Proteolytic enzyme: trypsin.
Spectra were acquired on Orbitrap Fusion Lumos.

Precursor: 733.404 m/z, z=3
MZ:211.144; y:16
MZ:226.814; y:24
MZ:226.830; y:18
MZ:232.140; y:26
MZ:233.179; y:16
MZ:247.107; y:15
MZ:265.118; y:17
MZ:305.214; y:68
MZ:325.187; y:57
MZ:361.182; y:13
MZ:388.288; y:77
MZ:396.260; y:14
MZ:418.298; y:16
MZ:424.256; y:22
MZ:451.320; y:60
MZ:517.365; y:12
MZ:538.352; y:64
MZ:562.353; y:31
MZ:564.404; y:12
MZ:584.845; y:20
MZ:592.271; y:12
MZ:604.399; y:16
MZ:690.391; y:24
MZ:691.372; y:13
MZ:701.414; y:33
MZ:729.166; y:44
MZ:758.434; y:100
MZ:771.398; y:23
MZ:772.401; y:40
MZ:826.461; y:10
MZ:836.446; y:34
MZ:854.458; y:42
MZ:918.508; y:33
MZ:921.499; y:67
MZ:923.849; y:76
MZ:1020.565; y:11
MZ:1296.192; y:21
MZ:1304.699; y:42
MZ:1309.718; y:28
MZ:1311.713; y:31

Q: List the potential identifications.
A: EYEK[+304.2071]PLNVYGYSK[+304.2071]
Certainty: almost certain

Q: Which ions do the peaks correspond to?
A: 265.12: a2, 305.21: tag ion, 325.19: internal PLN, 424.26: internal PLNV, 451.32: y1, 538.35: y2, 690.39: y12^3, 701.41: y3, 758.43: y4, 826.46: a4, 836.45: b4-18, 854.46: b4, 921.50: y5, 1020.57: y6